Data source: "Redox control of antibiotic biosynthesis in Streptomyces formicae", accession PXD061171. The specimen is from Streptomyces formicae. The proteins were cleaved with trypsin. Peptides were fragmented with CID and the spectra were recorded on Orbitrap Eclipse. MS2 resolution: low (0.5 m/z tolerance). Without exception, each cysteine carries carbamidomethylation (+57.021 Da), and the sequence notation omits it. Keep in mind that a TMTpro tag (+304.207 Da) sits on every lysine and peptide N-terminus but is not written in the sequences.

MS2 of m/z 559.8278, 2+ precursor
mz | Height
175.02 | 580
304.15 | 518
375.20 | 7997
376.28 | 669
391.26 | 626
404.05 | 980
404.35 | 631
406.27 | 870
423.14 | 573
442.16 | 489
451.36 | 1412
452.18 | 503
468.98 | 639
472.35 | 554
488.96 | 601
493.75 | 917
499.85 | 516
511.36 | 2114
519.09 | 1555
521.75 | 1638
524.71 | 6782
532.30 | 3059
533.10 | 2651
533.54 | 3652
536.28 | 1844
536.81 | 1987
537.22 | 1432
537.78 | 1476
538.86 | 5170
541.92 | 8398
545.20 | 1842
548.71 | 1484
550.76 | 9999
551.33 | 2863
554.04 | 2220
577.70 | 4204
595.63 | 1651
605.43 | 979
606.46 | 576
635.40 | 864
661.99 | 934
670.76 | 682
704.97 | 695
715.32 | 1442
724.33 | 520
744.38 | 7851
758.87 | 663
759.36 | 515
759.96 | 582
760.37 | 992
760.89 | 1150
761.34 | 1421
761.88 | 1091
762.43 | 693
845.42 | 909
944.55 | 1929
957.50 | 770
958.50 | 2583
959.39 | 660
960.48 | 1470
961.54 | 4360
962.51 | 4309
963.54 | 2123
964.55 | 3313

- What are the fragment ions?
    175.02 y1+ +R
  375.20 y3+ +TV
  715.32 y6+ +QPD
  404.05 b1+ +V
  532.30 b2+ +Q
  744.38 b4+ +PD
  845.42 b5+ +T
  944.55 b6+ +V
  472.35 y4-H2O+
  550.76 precursor-H2O++

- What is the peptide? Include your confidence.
  VQPDTVR (0.85) / other (0.15)

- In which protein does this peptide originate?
  MarR family transcriptional regulator (J4032_30670, A0ABY3WVC1), residues 18 to 24 (other genes whose proteins hold it: 1).

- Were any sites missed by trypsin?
  No.

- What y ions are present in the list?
  y1, y3 and y6.

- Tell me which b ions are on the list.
  b1, b2, b4, b5 and b6.